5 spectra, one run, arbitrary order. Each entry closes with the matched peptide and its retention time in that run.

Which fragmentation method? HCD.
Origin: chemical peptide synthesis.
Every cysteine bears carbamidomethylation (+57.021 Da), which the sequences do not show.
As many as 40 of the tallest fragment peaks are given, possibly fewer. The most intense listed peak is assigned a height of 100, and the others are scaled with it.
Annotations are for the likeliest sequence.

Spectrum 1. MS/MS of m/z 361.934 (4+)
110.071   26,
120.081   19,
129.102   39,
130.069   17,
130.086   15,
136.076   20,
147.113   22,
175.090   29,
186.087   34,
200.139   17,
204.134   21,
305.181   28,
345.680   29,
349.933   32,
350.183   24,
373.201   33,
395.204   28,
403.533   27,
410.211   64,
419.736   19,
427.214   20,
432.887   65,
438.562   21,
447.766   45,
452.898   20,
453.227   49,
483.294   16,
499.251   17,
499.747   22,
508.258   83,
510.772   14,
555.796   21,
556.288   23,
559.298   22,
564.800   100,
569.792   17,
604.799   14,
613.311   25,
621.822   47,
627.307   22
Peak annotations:
147.113	y1+
204.134	y2+
305.181	y3+
556.288	y5+
508.258	y9++
564.800	y10++
621.822	y11++
438.562	y12+++
129.102	y1-H2O+
130.086	y1-NH3+
499.251	y9-H2O++
499.747	y9-NH3++
555.796	y10-H2O++
613.311	y11-NH3++
175.090	a2+
186.087	internal AN
110.071	H immonium
Sequences that fit:
  MANITRMANHTGK, probability 0.99
Eluted at 19.6 min

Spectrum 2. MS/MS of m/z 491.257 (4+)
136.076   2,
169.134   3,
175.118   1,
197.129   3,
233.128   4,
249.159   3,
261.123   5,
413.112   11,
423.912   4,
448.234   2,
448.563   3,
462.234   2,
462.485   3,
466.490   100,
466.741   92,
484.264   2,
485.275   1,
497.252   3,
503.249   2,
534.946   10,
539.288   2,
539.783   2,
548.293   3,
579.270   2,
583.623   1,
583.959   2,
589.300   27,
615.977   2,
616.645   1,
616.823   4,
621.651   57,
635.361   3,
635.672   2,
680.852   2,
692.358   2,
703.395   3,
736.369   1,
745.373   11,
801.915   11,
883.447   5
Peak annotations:
175.118	y1+
579.270	y4+
692.358	y5+
484.264	y7++
548.293	y8++
616.823	y9++
680.852	y10++
745.373	y11++
497.252	y11+++
801.915	y12++
534.946	y12+++
883.447	y13++
589.300	y13+++
621.651	y14+++
466.490	y14++++
197.129	b2+
539.783	y8-NH3++
736.369	y11-H2O++
169.134	a2+
503.249	internal PYIE
136.076	Y immonium
466.741	y14++++ isotope
Sequences that fit:
  VPYIEQHQFKLCIMR, probability 0.99
Eluted at 40.1 min

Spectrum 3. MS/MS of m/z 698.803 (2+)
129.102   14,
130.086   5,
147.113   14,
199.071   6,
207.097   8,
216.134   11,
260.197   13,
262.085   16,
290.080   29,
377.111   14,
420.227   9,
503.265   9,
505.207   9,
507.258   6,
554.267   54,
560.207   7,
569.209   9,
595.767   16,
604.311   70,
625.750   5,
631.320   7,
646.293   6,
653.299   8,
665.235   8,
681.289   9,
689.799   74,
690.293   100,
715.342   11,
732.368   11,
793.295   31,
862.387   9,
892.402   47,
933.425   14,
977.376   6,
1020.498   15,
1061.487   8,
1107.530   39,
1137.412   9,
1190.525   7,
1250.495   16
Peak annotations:
147.113	y1+
260.197	y2+
420.227	y3+
507.258	y4+
604.311	y5+
732.368	y6+
892.402	y7+
1020.498	y8+
1107.530	y9+
554.267	y9++
290.080	b2+
377.111	b3+
505.207	b4+
665.235	b5+
793.295	b6+
977.376	b8+
1137.412	b9+
569.209	b9++
1250.495	b10+
625.750	b10++
129.102	y1-H2O+
130.086	y1-NH3+
715.342	y6-NH3+
560.207	b9-H2O++
262.085	a2+
689.799	parent-H2O++
690.293	parent-NH3++
216.134	internal SK
Sequences that fit:
  CESKCQPSCLK, probability 0.99
Eluted at 12.9 min

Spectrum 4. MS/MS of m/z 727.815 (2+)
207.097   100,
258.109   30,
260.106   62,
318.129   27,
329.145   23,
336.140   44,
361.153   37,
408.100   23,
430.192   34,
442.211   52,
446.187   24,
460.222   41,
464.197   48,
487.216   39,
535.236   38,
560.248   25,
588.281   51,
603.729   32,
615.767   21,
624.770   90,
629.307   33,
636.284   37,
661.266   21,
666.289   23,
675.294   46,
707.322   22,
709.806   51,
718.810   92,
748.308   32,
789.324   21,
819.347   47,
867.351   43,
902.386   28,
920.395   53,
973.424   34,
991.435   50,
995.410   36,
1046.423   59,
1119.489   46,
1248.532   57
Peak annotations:
207.097	y2+
336.140	y3+
464.197	y4+
535.236	y5+
636.284	y6+
707.322	y7+
867.351	y8+
995.410	y9+
260.106	b2+
361.153	b3+
460.222	b4+
588.281	b5+
748.308	b6+
819.347	b7+
920.395	b8+
991.435	b9+
1119.489	b10+
1248.532	b11+
318.129	y3-H2O+
446.187	y4-H2O+
442.211	b4-H2O+
902.386	b8-H2O+
973.424	b9-H2O+
718.810	parent-H2O++
258.109	internal QE
329.145	internal AQE
430.192	internal TAQE
Sequences that fit:
  MQTVQCATAQETS, probability 0.99
Eluted at 22.9 min

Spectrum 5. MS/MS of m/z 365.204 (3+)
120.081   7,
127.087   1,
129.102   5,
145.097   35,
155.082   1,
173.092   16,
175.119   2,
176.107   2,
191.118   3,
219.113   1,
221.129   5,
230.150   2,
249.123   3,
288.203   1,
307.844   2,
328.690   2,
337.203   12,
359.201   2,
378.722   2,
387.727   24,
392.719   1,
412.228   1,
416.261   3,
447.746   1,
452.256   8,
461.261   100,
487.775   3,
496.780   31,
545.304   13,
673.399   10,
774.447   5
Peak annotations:
175.119	y1+
288.203	y2+
416.261	y3+
545.304	y4+
673.399	y5+
337.203	y5++
774.447	y6+
387.727	y6++
461.261	y7++
307.844	y7+++
496.780	y8++
173.092	b2+
328.690	y5-NH3++
378.722	y6-H2O++
452.256	y7-H2O++
487.775	y8-H2O++
155.082	b2-H2O+
145.097	a2+
359.201	parent-H2O+++
191.118	internal AF-CO
219.113	internal AF
221.129	internal FT-CO
230.150	internal TK
249.123	internal FT
120.081	F immonium
Sequences that fit:
  TAFTKEQLR, probability 0.99
Eluted at 20.7 min